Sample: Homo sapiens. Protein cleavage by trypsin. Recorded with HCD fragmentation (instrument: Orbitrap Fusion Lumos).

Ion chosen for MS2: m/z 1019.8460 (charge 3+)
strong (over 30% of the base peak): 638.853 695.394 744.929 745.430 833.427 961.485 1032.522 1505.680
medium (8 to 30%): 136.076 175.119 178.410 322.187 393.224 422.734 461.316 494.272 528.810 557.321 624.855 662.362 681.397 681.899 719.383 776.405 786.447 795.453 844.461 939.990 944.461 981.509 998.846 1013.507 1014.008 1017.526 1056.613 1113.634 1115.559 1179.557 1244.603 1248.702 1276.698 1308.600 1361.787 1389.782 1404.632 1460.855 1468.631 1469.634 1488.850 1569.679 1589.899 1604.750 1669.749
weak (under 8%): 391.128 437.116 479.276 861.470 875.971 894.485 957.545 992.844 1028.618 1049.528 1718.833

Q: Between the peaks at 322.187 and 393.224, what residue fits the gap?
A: The difference is 71.037, which corresponds to alanine (A), residue mass 71.037.

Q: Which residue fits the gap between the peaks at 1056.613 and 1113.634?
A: The spacing comes out at 57.021. That corresponds to glycine (G), residue mass 57.021.

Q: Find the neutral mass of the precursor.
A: A neutral mass of 3056.516 Da follows from (m/z − 1.00728) × 3.

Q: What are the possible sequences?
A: [+304.2071]-RPNGDIVGYLVTC[+57.0215]EM[+15.9949]AQGGGPATAFR, 0.99

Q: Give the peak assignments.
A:
ion	m/z
b10^2	695.394
y9	833.427
b9^2	638.853
y11	1032.522
b11^2 isotope	745.430
y10	961.485
b11^2	744.929
y15-64	1505.680
b8^2	557.321
b5^2	422.734
y12-64	1115.559
b10	1389.782
b9	1276.698
b11	1488.850
y14-64	1404.632
b5	844.461
b14^2	939.990
y8	776.405
b15^2 isotope	1014.008
a11	1460.855
y15	1569.679
y13-64	1244.603
b12^2	795.453
b8	1113.634
y6	662.362
a10	1361.787
y7	719.383
y12	1179.557
b7	1056.613
y3	393.224
y16-64	1604.750
b7^2	528.810
y14 isotope	1469.634
y10-17	944.461
y1	175.119
y4	494.272
a9	1248.702
b15^2	1013.507
y13	1308.600
y2	322.187
imm(Y)	136.076
b12-18^2	786.447
b1	461.316
y14	1468.631
b12	1589.899
b6	957.545
b6^2	479.276
int. C[+57.0215]EM[+15.9949]	437.116
a7	1028.618
int. TC[+57.0215]E	391.128

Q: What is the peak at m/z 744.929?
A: m/z 744.929 corresponds to b11^2, i.e. the first 11 residues (RPNGDIVGYLV), charge 2+.

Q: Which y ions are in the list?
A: y1, y2, y3, y4, y6, y7, y8, y9, y10, y11, y12, y13, y14 and y15.

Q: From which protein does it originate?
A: Integrin beta-4 (ITGB4, P16144), residues 1666 to 1691.